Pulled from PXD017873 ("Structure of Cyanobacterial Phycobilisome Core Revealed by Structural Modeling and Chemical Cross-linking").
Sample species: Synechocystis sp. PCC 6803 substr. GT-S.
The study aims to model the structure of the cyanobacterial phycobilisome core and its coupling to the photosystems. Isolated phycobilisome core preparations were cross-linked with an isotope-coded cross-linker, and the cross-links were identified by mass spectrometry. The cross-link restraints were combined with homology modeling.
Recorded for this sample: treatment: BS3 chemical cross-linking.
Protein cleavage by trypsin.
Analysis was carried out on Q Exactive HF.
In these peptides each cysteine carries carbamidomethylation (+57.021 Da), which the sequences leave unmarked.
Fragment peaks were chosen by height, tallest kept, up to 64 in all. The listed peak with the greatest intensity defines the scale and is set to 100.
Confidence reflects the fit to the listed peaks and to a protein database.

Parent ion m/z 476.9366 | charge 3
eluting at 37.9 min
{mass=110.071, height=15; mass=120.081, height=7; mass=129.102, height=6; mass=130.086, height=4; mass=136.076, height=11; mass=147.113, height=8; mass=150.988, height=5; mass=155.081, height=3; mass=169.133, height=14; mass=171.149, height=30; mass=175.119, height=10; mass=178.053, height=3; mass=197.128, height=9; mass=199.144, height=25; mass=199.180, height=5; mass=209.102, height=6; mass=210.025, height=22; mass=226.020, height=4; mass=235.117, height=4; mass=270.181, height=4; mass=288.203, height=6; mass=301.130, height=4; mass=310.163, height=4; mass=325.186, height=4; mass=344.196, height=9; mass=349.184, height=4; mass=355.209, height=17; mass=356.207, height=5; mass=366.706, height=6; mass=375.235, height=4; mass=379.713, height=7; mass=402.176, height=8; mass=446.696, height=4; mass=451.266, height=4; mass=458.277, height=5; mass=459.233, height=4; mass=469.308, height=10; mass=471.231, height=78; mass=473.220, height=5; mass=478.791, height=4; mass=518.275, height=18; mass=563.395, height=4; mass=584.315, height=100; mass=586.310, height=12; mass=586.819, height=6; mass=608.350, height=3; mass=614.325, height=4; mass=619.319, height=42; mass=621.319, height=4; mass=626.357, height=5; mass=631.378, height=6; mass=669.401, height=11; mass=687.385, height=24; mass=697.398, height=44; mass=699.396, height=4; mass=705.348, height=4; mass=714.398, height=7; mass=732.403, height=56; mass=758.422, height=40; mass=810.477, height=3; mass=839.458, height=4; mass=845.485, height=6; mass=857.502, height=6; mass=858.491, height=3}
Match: RAGADLILTYHAK, 0.99
Elemental formula: C64H105N19O18
Explained intensity: 57%
Source protein: Delta-aminolevulinic acid dehydratase (hemB, P77969)
Precursor neutral mass: 1427.788 Da
Order not fixed by the main ion series: R1-A4, H11-A12
Identified fragments:
- 147.113: y1
- 355.209: y3
- 518.275: y4
- 619.319: y5
- 310.163: y5^2+
- 732.403: y6
- 366.706: y6^2+
- 845.485: y7
- 356.207: b4
- 471.231: b5
- 584.315: b6
- 697.398: b7
- 810.477: b8
- 129.102: y1-18
- 130.086: y1-17
- 714.398: y6-18
- 669.401: a7
- 209.102: internal-HA
- 301.130: internal-YH
- 402.176: internal-TYH
- 110.071: imm. H
- 136.076: imm. Y